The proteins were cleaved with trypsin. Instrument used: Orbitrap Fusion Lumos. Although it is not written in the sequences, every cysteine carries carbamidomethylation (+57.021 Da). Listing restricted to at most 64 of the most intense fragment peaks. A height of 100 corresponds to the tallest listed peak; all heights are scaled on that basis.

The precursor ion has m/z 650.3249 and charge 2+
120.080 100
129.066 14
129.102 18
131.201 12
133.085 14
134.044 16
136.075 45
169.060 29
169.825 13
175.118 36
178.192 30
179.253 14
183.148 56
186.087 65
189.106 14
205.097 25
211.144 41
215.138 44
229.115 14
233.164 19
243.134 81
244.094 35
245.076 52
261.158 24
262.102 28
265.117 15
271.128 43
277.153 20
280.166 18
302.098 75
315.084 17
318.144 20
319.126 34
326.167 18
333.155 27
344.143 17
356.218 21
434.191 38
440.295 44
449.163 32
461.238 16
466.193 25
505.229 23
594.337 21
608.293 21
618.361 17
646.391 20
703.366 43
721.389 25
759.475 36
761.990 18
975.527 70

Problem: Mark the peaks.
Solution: 134.04 (y1); 262.10 (y2); 319.13 (y3); 466.19 (y4); 243.13 (b2); 356.22 (b3); 721.39 (b6); 244.09 (y2-H2O); 245.08 (y2-NH3); 302.10 (y3-NH3); 449.16 (y4-NH3); 703.37 (b6-H2O); 215.14 (a2); 186.09 (int. GQ); 205.10 (int. FG); 233.16 (int. LF-CO); 261.16 (int. LF); 265.12 (int. TY); 277.15 (int. YL); 333.16 (int. FGQ); 120.08 (imm F); 136.08 (imm Y)

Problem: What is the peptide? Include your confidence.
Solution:
1. LELTTYLFGQD [confident, 99%]

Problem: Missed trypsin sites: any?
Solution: Zero missed sites.

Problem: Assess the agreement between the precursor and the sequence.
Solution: Taking 650.3270 as the calculated m/z, the error equals -3.2 ppm.

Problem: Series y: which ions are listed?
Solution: y1, y2, y3 and y4.

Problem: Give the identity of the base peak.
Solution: m/z 120.080: imm F, the immonium ion of phenylalanine.